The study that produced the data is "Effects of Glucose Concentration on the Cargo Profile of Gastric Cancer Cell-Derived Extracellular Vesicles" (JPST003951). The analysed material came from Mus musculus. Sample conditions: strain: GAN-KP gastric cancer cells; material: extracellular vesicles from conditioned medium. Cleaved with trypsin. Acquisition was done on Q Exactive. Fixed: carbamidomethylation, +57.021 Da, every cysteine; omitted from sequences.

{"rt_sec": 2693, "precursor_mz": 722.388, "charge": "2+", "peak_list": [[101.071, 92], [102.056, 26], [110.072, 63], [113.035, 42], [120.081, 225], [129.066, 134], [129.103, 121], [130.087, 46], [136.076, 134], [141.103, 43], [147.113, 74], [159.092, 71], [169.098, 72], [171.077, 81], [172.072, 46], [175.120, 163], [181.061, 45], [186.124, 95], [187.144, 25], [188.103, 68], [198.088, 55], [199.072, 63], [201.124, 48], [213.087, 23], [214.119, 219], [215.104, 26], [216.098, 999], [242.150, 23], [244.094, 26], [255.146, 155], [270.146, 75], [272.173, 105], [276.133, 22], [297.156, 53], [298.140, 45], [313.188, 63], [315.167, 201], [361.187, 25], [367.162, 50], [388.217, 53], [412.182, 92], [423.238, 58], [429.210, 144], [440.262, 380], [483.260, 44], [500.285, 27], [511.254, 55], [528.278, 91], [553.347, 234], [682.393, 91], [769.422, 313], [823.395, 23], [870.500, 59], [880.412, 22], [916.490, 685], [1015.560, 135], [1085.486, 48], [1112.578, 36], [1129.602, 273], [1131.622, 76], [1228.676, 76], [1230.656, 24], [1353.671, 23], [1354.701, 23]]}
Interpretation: TNVNVFSELPAPR (very strong)
Modifications: none; Calculated mass: 1442.7518 Da; Share of listed intensity explained: 76%; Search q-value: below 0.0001; From protein: Retinoic acid-induced protein 3 (Gprc5a, Q8BHL4); Residues: 162-174; Taxon: Mus musculus; Observed mass: 1442.761 Da; Residues whose order the peaks leave open: T1-N2, P10-A11
Assigned peaks: immonium E (102.06); immonium F (120.08); internal PA-CO (141.10); internal PA (169.10); y1+ (175.12); internal NV-CO (186.12); a2+ (188.10); b2-H2O+ (198.09); b2-NH3+ (199.07); internal NV (214.12); b2+ (216.10); y2-NH3+ (255.15); y2+ (272.17); b3-H2O+ (297.16); b3-NH3+ (298.14); internal VNV (313.19); b3+ (315.17); internal NVF (361.19); b4-NH3+ (412.18); y4-NH3+ (423.24); b4+ (429.21); y4+ (440.26); a5+ (500.29); b5-NH3+ (511.25); b5+ (528.28); y5+ (553.35); y6+ (682.39); y7+ (769.42); y8+ (916.49); y9+ (1015.56); y10-NH3+ (1112.58); y10+ (1129.60); y11+ (1228.68)